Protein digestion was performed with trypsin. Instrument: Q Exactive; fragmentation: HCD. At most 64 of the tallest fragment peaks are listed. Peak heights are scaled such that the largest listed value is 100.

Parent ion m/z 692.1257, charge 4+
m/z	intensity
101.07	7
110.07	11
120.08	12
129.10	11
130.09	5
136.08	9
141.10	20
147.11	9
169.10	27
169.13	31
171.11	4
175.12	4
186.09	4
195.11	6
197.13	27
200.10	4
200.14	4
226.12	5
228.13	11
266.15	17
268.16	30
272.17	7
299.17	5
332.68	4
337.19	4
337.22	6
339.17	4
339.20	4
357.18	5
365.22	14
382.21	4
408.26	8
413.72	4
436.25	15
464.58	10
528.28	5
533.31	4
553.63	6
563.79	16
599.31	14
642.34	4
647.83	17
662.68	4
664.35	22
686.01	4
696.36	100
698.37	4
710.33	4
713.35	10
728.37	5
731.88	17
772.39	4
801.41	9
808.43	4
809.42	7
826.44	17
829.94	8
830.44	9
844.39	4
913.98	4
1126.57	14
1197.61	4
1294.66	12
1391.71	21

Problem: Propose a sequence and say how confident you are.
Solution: VQTAQANLIPAPVAPPAPVEHPASHPR
Est. probability: 99%

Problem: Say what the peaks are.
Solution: {"y1 +R": 175.12, "y2 +P": 272.17, "y6": 664.35, "y6 2+": 332.68, "y7 +H": 801.41, "y10 +PVE": 1126.57, "y10 2+": 563.79, "y11 +A": 1197.61, "y12 +P": 1294.66, "y12 2+": 647.83, "y13 +P": 1391.71, "y13 2+": 696.36, "y13 3+": 464.58, "y14 2+ +A": 731.88, "y16 2+ +PV": 829.94, "y16 3+": 553.63, "y18 2+ +PA": 913.98, "b2 +VQ": 228.13, "b5 +TAQ": 528.28, "b6 +A": 599.31, "b7 +N": 713.35, "b8 +L": 826.44, "b4-H2O": 382.21, "b8-H2O": 808.43, "b8-NH3": 809.42, "a2": 200.14, "int. PA-CO": 141.10, "int. PA": 169.10, "int. PV-CO": 169.13, "int. VA": 171.11, "int. AN": 186.09, "int. PP": 195.11, "int. PV": 197.13, "int. AQ": 200.10, "int. PAP": 266.15, "int. APV": 268.16, "int. ANL": 299.17, "int. APPA": 337.19, "int. APVA": 339.20, "int. PAPV": 365.22, "int. PAPVA": 436.25, "int. PAPVAP": 533.31, "immonium Q": 101.07, "immonium H": 110.07, "y16 2+ 13C": 830.44}